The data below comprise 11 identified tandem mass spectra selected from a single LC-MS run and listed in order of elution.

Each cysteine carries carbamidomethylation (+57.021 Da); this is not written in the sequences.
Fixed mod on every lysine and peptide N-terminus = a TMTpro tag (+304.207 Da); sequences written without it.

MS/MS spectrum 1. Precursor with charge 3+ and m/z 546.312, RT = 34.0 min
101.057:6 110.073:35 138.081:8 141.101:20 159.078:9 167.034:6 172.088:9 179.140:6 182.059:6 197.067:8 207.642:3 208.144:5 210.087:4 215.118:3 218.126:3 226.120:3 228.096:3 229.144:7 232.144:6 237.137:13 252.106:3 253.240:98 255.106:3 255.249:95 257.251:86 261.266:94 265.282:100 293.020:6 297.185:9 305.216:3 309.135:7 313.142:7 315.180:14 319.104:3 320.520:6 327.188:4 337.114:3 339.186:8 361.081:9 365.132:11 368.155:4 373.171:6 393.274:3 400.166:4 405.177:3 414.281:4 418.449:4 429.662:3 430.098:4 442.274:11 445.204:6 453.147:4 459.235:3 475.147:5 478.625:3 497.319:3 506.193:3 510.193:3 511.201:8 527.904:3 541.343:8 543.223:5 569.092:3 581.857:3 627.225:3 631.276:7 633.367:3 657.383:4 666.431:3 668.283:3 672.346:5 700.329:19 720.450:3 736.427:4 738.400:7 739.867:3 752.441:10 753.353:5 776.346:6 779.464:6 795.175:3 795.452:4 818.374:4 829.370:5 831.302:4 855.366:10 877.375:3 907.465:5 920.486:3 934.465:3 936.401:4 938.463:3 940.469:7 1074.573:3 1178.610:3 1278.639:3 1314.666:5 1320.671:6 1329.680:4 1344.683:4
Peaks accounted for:
- y2-NH3, 215.118
- y2, 232.144
- cleaved tag, 305.216
- b6^2+, 581.857
- y7, 700.329
- y8, 829.370
Leading candidate: AKEPAGENGR
Match confidence: 0.90
Other possibilities: none in contention

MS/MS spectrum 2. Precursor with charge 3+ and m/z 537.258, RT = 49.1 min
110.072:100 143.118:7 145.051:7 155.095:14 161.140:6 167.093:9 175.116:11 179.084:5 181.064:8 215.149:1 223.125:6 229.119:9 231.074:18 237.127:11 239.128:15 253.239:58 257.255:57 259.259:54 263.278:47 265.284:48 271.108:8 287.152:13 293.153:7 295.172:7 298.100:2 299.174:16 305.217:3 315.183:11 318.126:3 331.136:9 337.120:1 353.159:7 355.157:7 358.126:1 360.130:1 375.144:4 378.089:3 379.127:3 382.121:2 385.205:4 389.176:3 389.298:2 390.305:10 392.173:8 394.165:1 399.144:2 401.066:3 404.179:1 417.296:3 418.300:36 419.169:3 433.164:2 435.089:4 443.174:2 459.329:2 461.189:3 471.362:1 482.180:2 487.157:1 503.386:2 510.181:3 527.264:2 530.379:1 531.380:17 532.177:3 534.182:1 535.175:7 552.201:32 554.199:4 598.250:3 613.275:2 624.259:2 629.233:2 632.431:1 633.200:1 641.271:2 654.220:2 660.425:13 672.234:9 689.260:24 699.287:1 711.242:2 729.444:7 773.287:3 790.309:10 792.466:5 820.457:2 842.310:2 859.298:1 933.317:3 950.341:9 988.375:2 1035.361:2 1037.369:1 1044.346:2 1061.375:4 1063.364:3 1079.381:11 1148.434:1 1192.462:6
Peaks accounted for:
- immonium H, 110.072
- y1, 175.116
- cleaved tag, 305.217
- y2-NH3, 318.126
- y3-NH3, 375.144
- internal CGC, 378.089
- a1, 390.305
- y3, 392.173
- internal CTH, 399.144
- b1, 418.300
- a2, 503.386
- b2, 531.380
- y4-NH3, 535.175
- y4, 552.201
- a3, 632.431
- b3, 660.425
- y5-NH3, 672.234
- y5, 689.260
- y6-NH3, 773.287
- y6, 790.309
- a4, 792.466
- b4, 820.457
- y7-NH3, 933.317
- y7, 950.341
- y8-H2O, 1061.375
- y8, 1079.381
- y9, 1192.462
Leading candidate: IIECTHCGCR
Match confidence: 0.99
Other possibilities: none in contention

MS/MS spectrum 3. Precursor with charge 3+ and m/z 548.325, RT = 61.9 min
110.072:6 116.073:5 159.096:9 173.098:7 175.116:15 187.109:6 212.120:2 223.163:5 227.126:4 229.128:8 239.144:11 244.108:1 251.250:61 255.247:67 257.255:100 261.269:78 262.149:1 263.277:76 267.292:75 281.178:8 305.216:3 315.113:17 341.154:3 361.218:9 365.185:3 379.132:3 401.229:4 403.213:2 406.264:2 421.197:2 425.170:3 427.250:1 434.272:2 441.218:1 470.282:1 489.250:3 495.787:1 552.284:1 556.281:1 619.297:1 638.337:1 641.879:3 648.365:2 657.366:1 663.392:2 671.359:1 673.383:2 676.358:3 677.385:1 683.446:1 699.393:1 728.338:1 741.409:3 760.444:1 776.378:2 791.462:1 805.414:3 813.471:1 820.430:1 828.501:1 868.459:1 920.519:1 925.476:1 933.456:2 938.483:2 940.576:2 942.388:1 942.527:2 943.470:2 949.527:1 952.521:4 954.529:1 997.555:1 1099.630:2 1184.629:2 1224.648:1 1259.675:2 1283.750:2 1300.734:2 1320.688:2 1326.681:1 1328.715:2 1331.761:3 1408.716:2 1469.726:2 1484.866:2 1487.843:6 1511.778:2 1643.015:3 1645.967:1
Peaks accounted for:
- y1, 175.116
- y2, 262.149
- cleaved tag, 305.216
- y3, 361.218
- y7^2+, 403.213
- b1, 406.264
- b6^2+, 641.879
- y6, 676.358
- y7, 805.414
Leading candidate: TKESLDVSR
Match confidence: 0.90
Other possibilities: none in contention

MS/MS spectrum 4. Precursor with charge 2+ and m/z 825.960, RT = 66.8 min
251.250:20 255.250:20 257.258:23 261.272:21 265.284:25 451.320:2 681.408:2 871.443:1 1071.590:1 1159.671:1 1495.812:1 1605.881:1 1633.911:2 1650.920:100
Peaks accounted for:
- y1, 451.320
- y3, 681.408
- b5, 871.443
- prec, 1650.920
Leading candidate: YSSTQVTEK
Match confidence: 0.90
Other possibilities: none in contention

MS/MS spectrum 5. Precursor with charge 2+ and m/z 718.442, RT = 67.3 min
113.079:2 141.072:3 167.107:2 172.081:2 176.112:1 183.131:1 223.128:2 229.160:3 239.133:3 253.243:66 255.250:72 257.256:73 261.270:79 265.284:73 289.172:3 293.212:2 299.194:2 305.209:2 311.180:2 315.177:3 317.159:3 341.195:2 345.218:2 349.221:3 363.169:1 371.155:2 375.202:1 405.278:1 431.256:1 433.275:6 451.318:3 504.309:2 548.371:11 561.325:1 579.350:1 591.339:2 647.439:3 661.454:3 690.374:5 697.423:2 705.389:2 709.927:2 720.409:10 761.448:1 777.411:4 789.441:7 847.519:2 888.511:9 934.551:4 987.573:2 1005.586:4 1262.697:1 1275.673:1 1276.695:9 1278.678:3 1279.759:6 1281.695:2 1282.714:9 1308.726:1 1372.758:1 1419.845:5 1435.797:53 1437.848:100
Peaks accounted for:
- a1, 405.278
- b1, 433.275
- y1, 451.318
- y2, 548.371
- b2, 561.325
- y3, 647.439
- b3, 690.374
- prec-NH3^2+, 709.927
- a4, 761.448
- b4, 789.441
- b5, 888.511
Leading candidate: QQEVVPK
Match confidence: 0.90
Other possibilities: none in contention

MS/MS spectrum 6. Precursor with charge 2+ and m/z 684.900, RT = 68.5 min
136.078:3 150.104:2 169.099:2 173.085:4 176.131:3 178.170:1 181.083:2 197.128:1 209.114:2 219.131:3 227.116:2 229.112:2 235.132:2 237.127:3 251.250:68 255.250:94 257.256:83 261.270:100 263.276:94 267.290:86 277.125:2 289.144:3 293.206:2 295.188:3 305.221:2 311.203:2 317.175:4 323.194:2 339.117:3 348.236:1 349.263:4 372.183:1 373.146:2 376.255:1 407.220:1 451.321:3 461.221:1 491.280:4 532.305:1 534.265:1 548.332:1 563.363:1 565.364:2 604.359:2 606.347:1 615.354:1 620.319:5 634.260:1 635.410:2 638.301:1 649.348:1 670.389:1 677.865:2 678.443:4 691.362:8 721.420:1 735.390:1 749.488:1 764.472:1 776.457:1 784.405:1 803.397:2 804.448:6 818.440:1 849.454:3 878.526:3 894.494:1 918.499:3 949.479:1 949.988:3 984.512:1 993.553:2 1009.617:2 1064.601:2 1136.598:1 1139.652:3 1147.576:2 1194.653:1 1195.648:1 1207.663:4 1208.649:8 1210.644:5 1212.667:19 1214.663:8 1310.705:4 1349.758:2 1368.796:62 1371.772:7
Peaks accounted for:
- b1, 376.255
- y1, 451.321
- b2, 491.280
- y2-NH3, 548.332
- y2, 565.364
- b3, 620.319
- y3, 678.443
- b4, 691.362
- y4, 749.488
- b5, 804.448
- y5, 878.526
- b6, 918.499
- y6, 993.553
- prec, 1368.796
Leading candidate: ADEALNK
Match confidence: 0.90
Other possibilities: none in contention

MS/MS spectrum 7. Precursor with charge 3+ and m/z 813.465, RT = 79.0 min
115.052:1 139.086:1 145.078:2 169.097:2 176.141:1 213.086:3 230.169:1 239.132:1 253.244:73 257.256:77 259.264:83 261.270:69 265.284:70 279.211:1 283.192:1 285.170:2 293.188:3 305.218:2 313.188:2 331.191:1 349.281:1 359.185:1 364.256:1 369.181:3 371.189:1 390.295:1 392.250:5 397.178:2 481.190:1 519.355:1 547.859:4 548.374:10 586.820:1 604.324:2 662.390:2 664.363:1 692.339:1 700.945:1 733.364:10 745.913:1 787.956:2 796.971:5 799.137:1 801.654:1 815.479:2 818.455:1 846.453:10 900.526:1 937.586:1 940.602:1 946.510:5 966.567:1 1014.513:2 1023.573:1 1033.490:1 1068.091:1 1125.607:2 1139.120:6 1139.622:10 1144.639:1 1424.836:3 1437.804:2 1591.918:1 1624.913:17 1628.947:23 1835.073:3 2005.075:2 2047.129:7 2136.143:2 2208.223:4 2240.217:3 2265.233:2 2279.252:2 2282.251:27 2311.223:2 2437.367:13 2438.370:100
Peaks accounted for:
- a1, 364.256
- b1, 392.250
- y4^2+, 519.355
- y5^2+, 547.859
- y2, 548.374
- b3, 604.324
- y8^2+, 662.390
- b4, 733.364
- y11-H2O^2+, 787.956
- y11^2+, 796.971
- a5, 818.455
- b5, 846.453
- y9, 1424.836
- y13, 1835.073
- y15, 2047.129
- prec, 2438.370
Leading candidate: SPDELPATGGDGGKPK
Match confidence: 0.90
Other possibilities: none in contention

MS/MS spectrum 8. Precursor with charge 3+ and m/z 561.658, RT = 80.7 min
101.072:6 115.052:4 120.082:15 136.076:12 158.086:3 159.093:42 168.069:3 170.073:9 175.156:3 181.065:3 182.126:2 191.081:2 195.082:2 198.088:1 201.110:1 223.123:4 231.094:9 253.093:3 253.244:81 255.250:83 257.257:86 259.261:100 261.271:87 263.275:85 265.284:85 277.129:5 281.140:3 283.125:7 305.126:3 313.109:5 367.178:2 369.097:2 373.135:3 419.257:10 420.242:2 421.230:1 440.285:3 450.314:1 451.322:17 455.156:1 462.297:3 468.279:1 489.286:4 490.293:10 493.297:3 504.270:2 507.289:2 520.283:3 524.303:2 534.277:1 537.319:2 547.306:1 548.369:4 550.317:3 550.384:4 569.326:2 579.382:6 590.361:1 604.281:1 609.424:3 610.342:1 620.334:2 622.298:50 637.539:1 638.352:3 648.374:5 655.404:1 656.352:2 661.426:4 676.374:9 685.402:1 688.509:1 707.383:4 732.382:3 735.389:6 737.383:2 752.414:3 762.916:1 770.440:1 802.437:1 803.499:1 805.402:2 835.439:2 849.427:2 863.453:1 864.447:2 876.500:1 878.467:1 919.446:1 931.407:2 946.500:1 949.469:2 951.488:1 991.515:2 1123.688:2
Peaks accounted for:
- immonium Q, 101.072
- b1, 420.242
- y1, 451.322
- y2, 579.382
- b3-H2O, 604.281
- b3, 622.298
- b4, 735.389
- y4-NH3, 803.499
- b5, 863.453
- b6, 991.515
Leading candidate: DSDIQQLQK
Match confidence: 0.90
Other possibilities: none in contention

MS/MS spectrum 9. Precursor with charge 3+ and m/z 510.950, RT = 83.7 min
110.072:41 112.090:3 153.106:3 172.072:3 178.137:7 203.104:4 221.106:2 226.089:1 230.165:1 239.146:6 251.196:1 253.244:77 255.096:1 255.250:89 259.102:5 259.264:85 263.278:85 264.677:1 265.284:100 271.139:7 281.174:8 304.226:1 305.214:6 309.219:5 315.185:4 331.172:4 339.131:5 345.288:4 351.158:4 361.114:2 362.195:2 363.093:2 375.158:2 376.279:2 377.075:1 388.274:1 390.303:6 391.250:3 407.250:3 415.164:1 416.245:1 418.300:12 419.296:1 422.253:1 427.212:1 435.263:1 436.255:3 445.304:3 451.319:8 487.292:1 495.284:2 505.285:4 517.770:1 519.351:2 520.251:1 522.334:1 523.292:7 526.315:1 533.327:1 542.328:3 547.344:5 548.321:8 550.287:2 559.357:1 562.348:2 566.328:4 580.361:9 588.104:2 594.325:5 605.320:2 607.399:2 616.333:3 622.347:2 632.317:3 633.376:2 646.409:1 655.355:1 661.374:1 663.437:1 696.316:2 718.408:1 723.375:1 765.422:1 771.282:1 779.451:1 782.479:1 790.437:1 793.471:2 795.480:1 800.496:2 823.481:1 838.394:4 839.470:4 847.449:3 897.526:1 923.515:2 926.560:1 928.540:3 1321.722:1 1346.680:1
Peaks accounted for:
- cleaved tag, 305.214
- b1, 436.255
- y1, 451.319
- a2, 495.284
- b2-H2O, 505.285
- b2, 523.292
- y2-H2O, 562.348
- a3, 566.328
- y2, 580.361
- b3, 594.325
- b4, 723.375
- b5, 838.394
Leading candidate: MSAEDIEK
Match confidence: 0.90
Other possibilities: none in contention

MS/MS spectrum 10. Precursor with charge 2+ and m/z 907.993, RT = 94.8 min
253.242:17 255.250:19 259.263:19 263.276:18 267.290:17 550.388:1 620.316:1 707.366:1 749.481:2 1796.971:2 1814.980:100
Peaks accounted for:
- y2, 550.388
- b3, 620.316
- b4, 707.366
- y4, 749.481
- prec, 1814.980
Leading candidate: GEESLMDAQVK
Match confidence: 0.90
Other possibilities: none in contention

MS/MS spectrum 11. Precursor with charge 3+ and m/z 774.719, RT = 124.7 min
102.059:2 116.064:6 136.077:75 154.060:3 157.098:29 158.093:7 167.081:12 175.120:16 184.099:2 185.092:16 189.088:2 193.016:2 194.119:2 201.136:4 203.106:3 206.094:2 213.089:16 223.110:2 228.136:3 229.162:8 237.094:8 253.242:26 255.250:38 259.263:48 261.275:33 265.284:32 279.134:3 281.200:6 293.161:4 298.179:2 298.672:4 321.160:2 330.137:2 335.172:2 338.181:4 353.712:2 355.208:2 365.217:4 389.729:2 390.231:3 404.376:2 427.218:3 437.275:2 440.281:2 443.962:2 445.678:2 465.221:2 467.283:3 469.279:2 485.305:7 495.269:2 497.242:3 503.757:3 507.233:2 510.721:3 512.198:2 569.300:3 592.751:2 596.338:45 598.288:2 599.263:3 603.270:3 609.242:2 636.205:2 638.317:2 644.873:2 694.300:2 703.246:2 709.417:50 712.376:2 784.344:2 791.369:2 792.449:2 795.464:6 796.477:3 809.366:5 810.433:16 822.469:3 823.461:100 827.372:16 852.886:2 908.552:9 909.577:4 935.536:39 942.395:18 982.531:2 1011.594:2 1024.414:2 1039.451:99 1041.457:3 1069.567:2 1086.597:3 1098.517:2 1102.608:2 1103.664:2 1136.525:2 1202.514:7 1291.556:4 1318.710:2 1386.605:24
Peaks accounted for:
- immonium Y, 136.077
- internal PS-CO, 157.098
- y1-NH3, 158.093
- internal PS-H2O, 167.081
- y1, 175.120
- internal PS, 185.092
- internal PD, 213.089
- internal LN, 228.136
- y2-NH3, 321.160
- y2, 338.181
- a1, 440.281
- internal QLNL, 469.279
- y9-H2O^2+, 592.751
- b2, 596.338
- b3, 709.417
- a4, 795.464
- y6-H2O, 809.366
- b4, 823.461
- y6, 827.372
- y7, 942.395
- y8, 1039.451
- b7-H2O, 1102.608
- y9, 1202.514
- y11, 1386.605
Leading candidate: YQLNLPSYPDTECVYR
Match confidence: 0.99
Other possibilities: none in contention

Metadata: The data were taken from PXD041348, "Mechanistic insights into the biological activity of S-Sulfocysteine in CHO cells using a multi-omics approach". The sample derives from Cricetulus griseus. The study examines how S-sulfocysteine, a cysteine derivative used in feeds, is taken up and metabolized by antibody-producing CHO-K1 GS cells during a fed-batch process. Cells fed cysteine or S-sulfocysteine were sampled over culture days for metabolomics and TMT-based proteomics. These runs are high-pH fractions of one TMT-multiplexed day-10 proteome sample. Experimental condition: run type: fraction series; strain: CHO-K1 GS; material: cells; extract: tryptic peptides, high pH reversed-phase fraction; fraction: fraction 2. Peptides were generated by digestion with trypsin. Acquisition was done on timsTOF Pro.